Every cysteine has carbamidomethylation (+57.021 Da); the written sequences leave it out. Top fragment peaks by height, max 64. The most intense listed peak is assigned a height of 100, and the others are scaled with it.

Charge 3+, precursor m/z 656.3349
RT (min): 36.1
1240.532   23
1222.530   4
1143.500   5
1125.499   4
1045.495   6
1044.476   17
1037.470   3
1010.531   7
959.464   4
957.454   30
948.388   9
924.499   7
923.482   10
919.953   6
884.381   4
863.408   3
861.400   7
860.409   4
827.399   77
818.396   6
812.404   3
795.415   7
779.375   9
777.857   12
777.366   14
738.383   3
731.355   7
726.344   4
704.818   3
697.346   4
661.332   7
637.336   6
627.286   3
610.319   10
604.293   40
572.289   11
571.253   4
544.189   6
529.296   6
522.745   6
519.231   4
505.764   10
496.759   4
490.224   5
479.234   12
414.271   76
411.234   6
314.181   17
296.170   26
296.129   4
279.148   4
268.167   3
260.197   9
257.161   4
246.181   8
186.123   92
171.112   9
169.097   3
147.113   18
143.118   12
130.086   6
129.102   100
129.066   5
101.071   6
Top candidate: GAGKPPETGKSPESDDPAVK
Match probability: 0.90
Chemical formula: C83H135N23O32 | Monoisotopic mass: 1965.9643 Da | Share of listed intensity explained: 77% | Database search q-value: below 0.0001 | Order not shown by the fragments: G1-A2, G3-K4, P6-E7, S14-D15, P17-A18
Fragment matches: 129.10 y1-H2O, 186.12 internal GK, 827.40 y16++, 414.27 y4, 957.45 y9, 296.17 b4-H2O, 147.11 y1, 314.18 b4, 1044.48 y10, 777.37 b16++, 479.23 y9++, 143.12 internal AV-CO, 923.48 b10, 505.76 b11++, 610.32 internal PPETGK, 171.11 internal AV, 246.18 y2, 795.42 b9, 861.40 b18++, 731.36 y7, 1010.53 b11, 101.07 a2, 522.75 y10++, 637.34 b7, 544.19 internal PESDD, 411.23 b5, 130.09 y1-NH3, 919.95 y18++, 818.40 y16-H2O++, 529.30 y5, 129.07 b2, 496.76 b11-H2O++, 860.41 y8, 257.16 internal AGK, 169.10 internal PA, 738.38 b8, 268.17 internal PAV

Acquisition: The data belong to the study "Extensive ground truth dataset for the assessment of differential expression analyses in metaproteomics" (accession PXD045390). The enzyme used for digestion was trypsin. Run on Orbitrap Exploris 480, fragmented with HCD.